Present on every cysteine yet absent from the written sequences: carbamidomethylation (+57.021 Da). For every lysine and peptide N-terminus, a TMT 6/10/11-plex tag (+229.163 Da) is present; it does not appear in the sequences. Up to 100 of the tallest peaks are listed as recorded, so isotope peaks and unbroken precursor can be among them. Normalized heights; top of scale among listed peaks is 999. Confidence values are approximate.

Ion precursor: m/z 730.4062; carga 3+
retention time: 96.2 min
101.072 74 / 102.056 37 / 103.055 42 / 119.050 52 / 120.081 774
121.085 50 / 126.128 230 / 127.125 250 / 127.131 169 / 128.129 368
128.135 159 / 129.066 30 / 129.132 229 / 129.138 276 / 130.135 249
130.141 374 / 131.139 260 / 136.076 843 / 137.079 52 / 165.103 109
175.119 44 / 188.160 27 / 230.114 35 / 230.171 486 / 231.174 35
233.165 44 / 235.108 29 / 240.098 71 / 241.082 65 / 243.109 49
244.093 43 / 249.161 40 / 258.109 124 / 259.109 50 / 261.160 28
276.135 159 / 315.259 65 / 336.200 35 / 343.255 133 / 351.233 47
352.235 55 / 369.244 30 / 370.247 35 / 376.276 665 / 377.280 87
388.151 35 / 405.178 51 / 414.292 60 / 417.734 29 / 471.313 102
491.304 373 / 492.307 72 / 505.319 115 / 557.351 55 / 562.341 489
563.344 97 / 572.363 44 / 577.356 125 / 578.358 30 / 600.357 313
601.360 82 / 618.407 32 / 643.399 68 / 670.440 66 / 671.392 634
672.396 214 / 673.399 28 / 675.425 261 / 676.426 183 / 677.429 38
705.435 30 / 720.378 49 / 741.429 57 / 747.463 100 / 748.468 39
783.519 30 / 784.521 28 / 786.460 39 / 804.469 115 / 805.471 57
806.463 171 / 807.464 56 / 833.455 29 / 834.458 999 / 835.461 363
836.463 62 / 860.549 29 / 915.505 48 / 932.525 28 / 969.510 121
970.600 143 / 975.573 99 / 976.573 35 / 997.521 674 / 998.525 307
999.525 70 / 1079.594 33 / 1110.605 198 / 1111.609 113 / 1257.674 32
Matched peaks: {"376.276": "y1", "491.304": "y2", "562.341": "y3", "675.425": "y4", "804.469": "y5", "932.525": "y6", "1079.594": "y7", "343.255": "b1", "471.313": "b2", "600.357": "b3", "671.392": "b4", "834.458": "b5", "997.521": "b6", "1110.605": "b7", "1257.674": "b8", "786.460": "y5-H2O", "915.505": "y6-NH3", "315.259": "a1", "572.363": "a3", "643.399": "a4", "806.463": "a5", "230.114": "internal QE-CO", "233.165": "internal IF-CO", "235.108": "internal AY", "240.098": "internal QE-H2O", "258.109": "internal QE", "261.160": "internal IF", "276.135": "internal FQ", "405.178": "internal FQE", "101.072": "Imm-Q", "102.056": "Imm-E", "120.081": "Imm-F", "136.076": "Imm-Y", "230.171": "intact tag", "126.128": "reporter ion", "127.125": "reporter ion", "127.131": "reporter ion", "128.129": "reporter ion", "128.135": "reporter ion", "129.132": "reporter ion", "129.138": "reporter ion", "130.135": "reporter ion", "130.141": "reporter ion", "131.139": "reporter ion", "121.085": "Imm-F M+1", "137.079": "Imm-Y M+1", "231.174": "intact tag M+1", "377.280": "y1 M+1", "492.307": "y2 M+1", "563.344": "y3 M+1", "601.360": "b3 M+1", "672.396": "b4 M+1", "673.399": "b4 M+2", "676.426": "y4 M+1", "677.429": "y4 M+2", "805.471": "y5 M+1", "807.464": "a5 M+1", "835.461": "b5 M+1", "836.463": "b5 M+2", "998.525": "b6 M+1", "999.525": "b6 M+2", "1111.609": "b7 M+1"}
Call: LQEAYYIFQELADK
Match confidence: 0.99
PTMs: only the fixed ones
Mass error: +6.7 ppm
Matched intensity: 86%
Protein: Coatomer subunit epsilon (Cope, O89079)
Organism: Mus musculus
Measured neutral mass: 2188.197 Da
Stretches of unproven order: none

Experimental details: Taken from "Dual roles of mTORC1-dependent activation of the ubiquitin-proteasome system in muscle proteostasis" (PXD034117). The sample is from Mus musculus. Sample conditions: material: skeletal muscle. Digestion was done with trypsin. Acquired on Q Exactive HF.